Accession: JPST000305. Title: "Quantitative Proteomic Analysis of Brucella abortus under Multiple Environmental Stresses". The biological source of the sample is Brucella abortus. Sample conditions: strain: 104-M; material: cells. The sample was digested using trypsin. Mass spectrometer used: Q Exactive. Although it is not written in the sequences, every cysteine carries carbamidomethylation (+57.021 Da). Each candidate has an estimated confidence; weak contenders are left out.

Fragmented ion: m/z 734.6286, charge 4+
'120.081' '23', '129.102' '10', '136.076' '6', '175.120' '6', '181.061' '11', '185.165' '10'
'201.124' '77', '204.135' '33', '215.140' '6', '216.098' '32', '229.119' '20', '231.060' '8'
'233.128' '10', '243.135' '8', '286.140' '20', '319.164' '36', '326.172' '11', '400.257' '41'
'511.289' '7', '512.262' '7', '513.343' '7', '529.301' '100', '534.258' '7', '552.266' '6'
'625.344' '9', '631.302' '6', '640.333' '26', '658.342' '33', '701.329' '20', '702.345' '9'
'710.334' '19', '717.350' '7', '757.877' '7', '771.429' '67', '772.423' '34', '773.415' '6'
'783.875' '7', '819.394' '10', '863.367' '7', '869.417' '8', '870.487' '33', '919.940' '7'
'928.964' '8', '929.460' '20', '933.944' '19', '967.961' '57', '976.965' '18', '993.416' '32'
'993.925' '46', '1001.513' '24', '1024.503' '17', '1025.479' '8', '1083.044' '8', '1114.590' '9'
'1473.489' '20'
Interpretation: DLGFTPPAHYTLHDATGASIVIEPIDGK [90%]
Modifications: none
Share of listed intensity explained: 61%
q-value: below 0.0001
Observed mass: 2934.485 Da
Order not fixed by the main ion series: D1-L2, F4-T5, P7-T16, G17-S19, P24-I25, G27-K28
Fragment matches: 204.135 y2+, 319.164 y3+, 529.301 y5+, 658.342 y6+, 771.429 y7+, 870.487 y8+, 229.119 b2+, 286.140 b3+, 534.258 b5+, 631.302 b6+, 869.417 b16++, 976.965 b19++, 1083.044 b21++, 129.102 y1-H2O+, 511.289 y5-H2O+, 640.333 y6-H2O+, 967.961 b19-H2O++, 1024.503 b20-H2O++, 201.124 a2+, 215.140 int TL, 216.098 int GAS, 243.135 int IE, 326.172 int PID, 120.081 imm. F, 136.076 imm. Y